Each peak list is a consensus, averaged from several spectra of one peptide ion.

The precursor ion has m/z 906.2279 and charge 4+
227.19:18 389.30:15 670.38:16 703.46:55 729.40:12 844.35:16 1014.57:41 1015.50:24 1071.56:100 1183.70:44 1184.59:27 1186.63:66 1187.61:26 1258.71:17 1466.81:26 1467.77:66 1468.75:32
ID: IIDTLIEAGADALELGIPFSDPLADGPTIQN(+0.98)ATLR
Assignment confidence: 60%
Explained peaks:
227.19: b_2
389.30: y_3
703.46: y_6
1014.57: y_9
1015.50: y_9 isotope
1071.56: y_10
1186.63: y_11
1187.61: y_11 isotope
1467.77: y_14
1468.75: y_14 isotope

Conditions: Material from Escherichia coli was analysed. MS/MS fragmentation: HCD. MS2 resolution: low (0.5 m/z tolerance).